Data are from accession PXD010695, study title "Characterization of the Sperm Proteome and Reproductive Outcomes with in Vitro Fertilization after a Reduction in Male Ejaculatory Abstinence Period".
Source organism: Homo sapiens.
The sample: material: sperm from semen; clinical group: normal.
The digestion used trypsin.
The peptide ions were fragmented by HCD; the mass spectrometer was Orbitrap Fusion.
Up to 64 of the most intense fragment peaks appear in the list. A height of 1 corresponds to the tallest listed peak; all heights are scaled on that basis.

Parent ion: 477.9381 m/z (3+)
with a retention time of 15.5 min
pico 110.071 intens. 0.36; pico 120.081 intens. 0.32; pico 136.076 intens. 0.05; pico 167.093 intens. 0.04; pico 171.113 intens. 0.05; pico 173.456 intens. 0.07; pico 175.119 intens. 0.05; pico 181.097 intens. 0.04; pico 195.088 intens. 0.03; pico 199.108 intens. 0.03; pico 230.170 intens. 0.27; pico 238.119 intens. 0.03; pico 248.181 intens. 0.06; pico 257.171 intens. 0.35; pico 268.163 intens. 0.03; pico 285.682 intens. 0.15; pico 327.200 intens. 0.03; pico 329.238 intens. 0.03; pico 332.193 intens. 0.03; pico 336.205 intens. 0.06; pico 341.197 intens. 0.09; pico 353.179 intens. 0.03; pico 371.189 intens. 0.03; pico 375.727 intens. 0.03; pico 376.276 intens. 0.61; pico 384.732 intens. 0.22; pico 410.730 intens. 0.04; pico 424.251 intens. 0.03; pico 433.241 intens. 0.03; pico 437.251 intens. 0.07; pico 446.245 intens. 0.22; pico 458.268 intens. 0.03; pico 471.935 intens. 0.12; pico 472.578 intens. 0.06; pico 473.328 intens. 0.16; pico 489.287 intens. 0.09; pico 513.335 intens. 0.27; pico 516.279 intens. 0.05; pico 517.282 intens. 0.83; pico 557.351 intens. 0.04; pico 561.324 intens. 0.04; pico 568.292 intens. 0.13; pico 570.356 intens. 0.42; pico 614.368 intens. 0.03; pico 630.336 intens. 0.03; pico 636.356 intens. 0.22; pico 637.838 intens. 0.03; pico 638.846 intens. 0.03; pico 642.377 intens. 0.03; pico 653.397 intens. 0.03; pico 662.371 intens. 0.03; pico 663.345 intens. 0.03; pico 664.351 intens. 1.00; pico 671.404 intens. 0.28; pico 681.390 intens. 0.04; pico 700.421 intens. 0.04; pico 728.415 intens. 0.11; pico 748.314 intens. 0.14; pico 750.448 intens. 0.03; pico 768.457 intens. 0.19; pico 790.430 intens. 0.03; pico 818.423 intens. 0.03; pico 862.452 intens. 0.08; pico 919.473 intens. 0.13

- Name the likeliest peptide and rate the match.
  [TMT6plex]-SEAFPTGHK[TMT6plex], firm

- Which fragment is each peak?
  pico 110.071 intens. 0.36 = immonium H; pico 120.081 intens. 0.32 = immonium F; pico 136.076 intens. 0.05 = ?; pico 167.093 intens. 0.04 = internal GH-CO; pico 171.113 intens. 0.05 = internal PT-CO; pico 173.456 intens. 0.07 = ?; pico 175.119 intens. 0.05 = ?; pico 181.097 intens. 0.04 = internal PT-H2O; pico 195.088 intens. 0.03 = internal GH; pico 199.108 intens. 0.03 = internal PT; pico 230.170 intens. 0.27 = cleaved tag; pico 238.119 intens. 0.03 = ?; pico 248.181 intens. 0.06 = ?; pico 257.171 intens. 0.35 = y(2)^2; pico 268.163 intens. 0.03 = ?; pico 285.682 intens. 0.15 = y(3)^2; pico 327.200 intens. 0.03 = y(4)-H2O^2; pico 329.238 intens. 0.03 = ?; pico 332.193 intens. 0.03 = ?; pico 336.205 intens. 0.06 = y(4)^2; pico 341.197 intens. 0.09 = ?; pico 353.179 intens. 0.03 = ?; pico 371.189 intens. 0.03 = ?; pico 375.727 intens. 0.03 = y(5)-H2O^2; pico 376.276 intens. 0.61 = y(1); pico 384.732 intens. 0.22 = y(5)^2; pico 410.730 intens. 0.04 = ?; pico 424.251 intens. 0.03 = ?; pico 433.241 intens. 0.03 = ?; pico 437.251 intens. 0.07 = ?; pico 446.245 intens. 0.22 = b(2); pico 458.268 intens. 0.03 = y(6)^2; pico 471.935 intens. 0.12 = p-H2O^3; pico 472.578 intens. 0.06 = ?; pico 473.328 intens. 0.16 = ?; pico 489.287 intens. 0.09 = a(3); pico 513.335 intens. 0.27 = y(2); pico 516.279 intens. 0.05 = ?; pico 517.282 intens. 0.83 = b(3); pico 557.351 intens. 0.04 = ?; pico 561.324 intens. 0.04 = ?; pico 568.292 intens. 0.13 = ?; pico 570.356 intens. 0.42 = y(3); pico 614.368 intens. 0.03 = ?; pico 630.336 intens. 0.03 = ?; pico 636.356 intens. 0.22 = a(4); pico 637.838 intens. 0.03 = ?; pico 638.846 intens. 0.03 = ?; pico 642.377 intens. 0.03 = ?; pico 653.397 intens. 0.03 = y(4)-H2O; pico 662.371 intens. 0.03 = ?; pico 663.345 intens. 0.03 = ?; pico 664.351 intens. 1.00 = b(4); pico 671.404 intens. 0.28 = y(4); pico 681.390 intens. 0.04 = ?; pico 700.421 intens. 0.04 = ?; pico 728.415 intens. 0.11 = ?; pico 748.314 intens. 0.14 = ?; pico 750.448 intens. 0.03 = y(5)-H2O; pico 768.457 intens. 0.19 = y(5); pico 790.430 intens. 0.03 = ?; pico 818.423 intens. 0.03 = ?; pico 862.452 intens. 0.08 = b(6); pico 919.473 intens. 0.13 = b(7)

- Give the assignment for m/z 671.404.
  m/z 671.404 is labelled y(4), which refers to the last 4 residues (TGHK), charge 1+.

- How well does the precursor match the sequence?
  The expected m/z is 477.9381, making the error +0.1 ppm.

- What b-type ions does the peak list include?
  b2, b3, b4, b6 and b7.

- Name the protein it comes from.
  Spermatogenesis-associated protein 31E1 (SPATA31E1, Q6ZUB1), residues 946 to 954.